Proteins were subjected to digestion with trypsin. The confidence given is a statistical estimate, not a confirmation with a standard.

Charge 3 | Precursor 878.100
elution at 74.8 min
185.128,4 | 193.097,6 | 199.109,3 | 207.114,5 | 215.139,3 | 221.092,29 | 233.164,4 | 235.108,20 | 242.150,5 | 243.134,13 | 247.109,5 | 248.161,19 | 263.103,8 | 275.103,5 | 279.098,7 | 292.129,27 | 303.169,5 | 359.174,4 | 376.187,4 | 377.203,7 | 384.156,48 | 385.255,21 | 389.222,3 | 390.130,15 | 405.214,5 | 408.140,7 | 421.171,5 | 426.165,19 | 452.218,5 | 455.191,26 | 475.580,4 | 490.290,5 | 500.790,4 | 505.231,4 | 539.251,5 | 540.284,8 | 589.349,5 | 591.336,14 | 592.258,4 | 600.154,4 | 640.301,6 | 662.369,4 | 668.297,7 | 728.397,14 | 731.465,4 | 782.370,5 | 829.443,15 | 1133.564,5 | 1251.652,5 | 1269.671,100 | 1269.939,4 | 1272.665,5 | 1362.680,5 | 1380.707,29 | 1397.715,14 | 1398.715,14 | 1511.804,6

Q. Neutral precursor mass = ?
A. It comes to 2631.278 Da, via (m/z − 1.00728) × 3.

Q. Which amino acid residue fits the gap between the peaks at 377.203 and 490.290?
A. Difference 113.087, in line with leucine or isoleucine (L/I) (residue mass 113.084).

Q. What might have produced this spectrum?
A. YGYAIEYDFIQPTELTHTLETK, confident, 99%

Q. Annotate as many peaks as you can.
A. internal AI (185.128) | a2 (193.097) | internal PT (199.109) | internal YA-CO (207.114) | internal LT (215.139) | b2 (221.092) | internal YA (235.108) | internal IQ (242.150) | internal IE (243.134) | y2 (248.161) | internal DF (263.103) | internal YD (279.098) | internal GYA (292.129) | internal DFI (376.187) | y3 (377.203) | b3 (384.156) | internal FIQ (389.222) | internal EYD-H2O (390.130) | internal GYAI (405.214) | internal EYD (408.140) | internal YDF (426.165) | b4 (455.191) | y4 (490.290) | internal YDFI (539.251) | y5 (591.336) | y6 (728.397) | y7 (829.443) | y11-H2O (1251.652) | y11 (1269.671) | y12-NH3 (1380.707) | y12 (1397.715) | y12 isotope (1398.715)